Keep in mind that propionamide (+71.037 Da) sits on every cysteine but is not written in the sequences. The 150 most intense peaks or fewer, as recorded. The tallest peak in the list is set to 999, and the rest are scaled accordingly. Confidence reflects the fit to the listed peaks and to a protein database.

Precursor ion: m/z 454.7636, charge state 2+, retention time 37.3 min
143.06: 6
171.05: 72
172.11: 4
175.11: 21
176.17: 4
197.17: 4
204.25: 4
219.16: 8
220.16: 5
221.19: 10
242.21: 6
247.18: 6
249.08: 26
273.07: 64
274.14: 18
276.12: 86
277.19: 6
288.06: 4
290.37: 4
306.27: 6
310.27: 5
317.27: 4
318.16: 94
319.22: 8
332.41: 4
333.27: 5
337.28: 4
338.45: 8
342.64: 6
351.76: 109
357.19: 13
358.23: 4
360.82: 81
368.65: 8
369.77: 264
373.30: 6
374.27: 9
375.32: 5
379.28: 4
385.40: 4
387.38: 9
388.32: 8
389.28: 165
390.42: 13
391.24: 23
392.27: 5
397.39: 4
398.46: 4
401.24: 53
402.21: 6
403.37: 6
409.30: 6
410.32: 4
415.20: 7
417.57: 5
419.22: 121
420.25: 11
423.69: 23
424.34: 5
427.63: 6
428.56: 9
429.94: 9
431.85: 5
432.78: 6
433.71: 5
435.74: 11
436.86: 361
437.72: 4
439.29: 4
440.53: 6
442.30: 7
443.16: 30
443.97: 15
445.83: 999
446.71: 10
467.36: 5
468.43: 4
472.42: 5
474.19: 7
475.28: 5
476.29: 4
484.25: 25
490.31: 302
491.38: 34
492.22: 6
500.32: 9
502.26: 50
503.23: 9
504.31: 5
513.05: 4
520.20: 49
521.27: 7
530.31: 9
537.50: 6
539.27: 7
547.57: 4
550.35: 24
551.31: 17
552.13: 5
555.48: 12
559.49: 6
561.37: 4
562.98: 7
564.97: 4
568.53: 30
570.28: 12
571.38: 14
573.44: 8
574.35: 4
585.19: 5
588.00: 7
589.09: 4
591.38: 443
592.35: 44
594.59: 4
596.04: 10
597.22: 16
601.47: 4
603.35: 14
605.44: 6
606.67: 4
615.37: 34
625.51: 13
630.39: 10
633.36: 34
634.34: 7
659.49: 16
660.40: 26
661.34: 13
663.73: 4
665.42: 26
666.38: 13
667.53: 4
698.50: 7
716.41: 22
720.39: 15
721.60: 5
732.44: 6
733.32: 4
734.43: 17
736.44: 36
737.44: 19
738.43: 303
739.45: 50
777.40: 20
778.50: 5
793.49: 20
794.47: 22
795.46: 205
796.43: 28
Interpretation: LGFTTITR (confidence 99%)
Formula: C41H69N11O12 | Precursor mass error: -0.1 ppm | Matched intensity: 70% | Cleavages seen: 7 of 7
Fragment assignments: 175.11 = y1; 276.12 = y2; 389.28 = y3; 490.31 = y4; 591.38 = y5; 738.43 = y6; 369.77 = y6 2+; 795.46 = y7; 171.05 = b2; 318.16 = b3; 419.22 = b4; 520.20 = b5; 633.36 = b6; 360.82 = y6-H2O 2+; 777.40 = y7-H2O; 401.24 = b4-H2O; 502.26 = b5-H2O; 615.37 = b6-H2O; 716.41 = b7-H2O; 391.24 = a4; 445.83 = prec-H2O 2+; 390.42 = y3 isotope; 402.21 = b4-H2O isotope; 420.25 = b4 isotope; 491.38 = y4 isotope; 503.23 = b5-H2O isotope; 521.27 = b5 isotope; 592.35 = y5 isotope; 634.34 = b6 isotope; 739.45 = y6 isotope; 778.50 = y7-H2O isotope; 796.43 = y7 isotope

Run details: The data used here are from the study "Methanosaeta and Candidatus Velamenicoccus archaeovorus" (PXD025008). The sample: run type: fraction series; organism: Methanosaeta and Candidatus Velamenicoccus archaeovorus (enrichment culture); material: cells; medium: methanogenic medium with limonene as carbon source; extract: 10 000 S pellet (10kS cells); fraction: gel slice 10. Cleavage enzyme: trypsin. Acquisition: CID on LTQ Orbitrap Velos. Expect fragment mass errors of up to 0.5 m/z.